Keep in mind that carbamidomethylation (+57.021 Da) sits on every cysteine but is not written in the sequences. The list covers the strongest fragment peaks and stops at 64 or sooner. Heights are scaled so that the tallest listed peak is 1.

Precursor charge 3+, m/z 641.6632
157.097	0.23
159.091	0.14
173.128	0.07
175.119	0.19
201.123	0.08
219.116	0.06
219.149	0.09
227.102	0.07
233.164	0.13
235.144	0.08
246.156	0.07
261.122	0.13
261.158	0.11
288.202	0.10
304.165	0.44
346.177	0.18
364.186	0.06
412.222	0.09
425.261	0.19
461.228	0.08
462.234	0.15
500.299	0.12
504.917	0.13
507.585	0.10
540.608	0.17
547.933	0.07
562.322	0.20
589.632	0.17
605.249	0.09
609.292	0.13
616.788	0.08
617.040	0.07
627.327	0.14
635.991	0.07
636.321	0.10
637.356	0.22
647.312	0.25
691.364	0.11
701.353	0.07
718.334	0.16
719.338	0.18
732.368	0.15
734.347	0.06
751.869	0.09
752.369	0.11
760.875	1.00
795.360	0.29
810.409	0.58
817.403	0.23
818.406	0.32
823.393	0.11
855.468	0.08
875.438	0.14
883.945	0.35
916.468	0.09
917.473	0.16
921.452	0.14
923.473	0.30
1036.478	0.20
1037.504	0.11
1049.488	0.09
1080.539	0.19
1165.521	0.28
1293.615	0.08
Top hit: [+43.0058]-LFVGGIKEDTEEHHLR - 0.50 or [+43.0058]-IFVGGIKEDTEEHHLR - 0.50
The I/L forms fit the peaks equally well.
Precursor neutral mass: 1921.968 Da
Assignments, taking the likeliest candidate:
157.097	0.23 = b1+
159.091	0.14 = unknown
173.128	0.07 = unknown
175.119	0.19 = y1+
201.123	0.08 = unknown
219.116	0.06 = unknown
219.149	0.09 = unknown
227.102	0.07 = unknown
233.164	0.13 = unknown
235.144	0.08 = unknown
246.156	0.07 = unknown
261.122	0.13 = unknown
261.158	0.11 = unknown
288.202	0.10 = y2+
304.165	0.44 = b2+
346.177	0.18 = unknown
364.186	0.06 = unknown
412.222	0.09 = unknown
425.261	0.19 = y3+
461.228	0.08 = y7++
462.234	0.15 = unknown
500.299	0.12 = unknown
504.917	0.13 = unknown
507.585	0.10 = y13+++
540.608	0.17 = y14+++
547.933	0.07 = unknown
562.322	0.20 = y4+
589.632	0.17 = y15+++
605.249	0.09 = unknown
609.292	0.13 = unknown
616.788	0.08 = unknown
617.040	0.07 = unknown
627.327	0.14 = unknown
635.991	0.07 = precursor-NH3+++
636.321	0.10 = precursor-NH3+++ M+1
637.356	0.22 = unknown
647.312	0.25 = y10++
691.364	0.11 = y5+
701.353	0.07 = unknown
718.334	0.16 = unknown
719.338	0.18 = unknown
732.368	0.15 = y12++
734.347	0.06 = unknown
751.869	0.09 = y13-H2O++
752.369	0.11 = y13-NH3++
760.875	1.00 = y13++
795.360	0.29 = unknown
810.409	0.58 = y14++
817.403	0.23 = unknown
818.406	0.32 = unknown
823.393	0.11 = unknown
855.468	0.08 = unknown
875.438	0.14 = y15-NH3++
883.945	0.35 = y15++
916.468	0.09 = unknown
917.473	0.16 = unknown
921.452	0.14 = y7+
923.473	0.30 = unknown
1036.478	0.20 = y8+
1037.504	0.11 = unknown
1049.488	0.09 = unknown
1080.539	0.19 = unknown
1165.521	0.28 = y9+
1293.615	0.08 = y10+

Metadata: Sampled organism(s): Homo sapiens. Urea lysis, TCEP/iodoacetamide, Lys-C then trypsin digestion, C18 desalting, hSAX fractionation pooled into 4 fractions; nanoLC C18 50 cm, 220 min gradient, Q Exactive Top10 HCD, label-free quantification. Conditions of this sample: strain: NB4; material: cells; medium: RPMI-1640; method: label-free nanoLC-MS/MS, Q Exactive, Top10 HCD. For digestion, trypsin was used. The spectra were recorded with HCD fragmentation.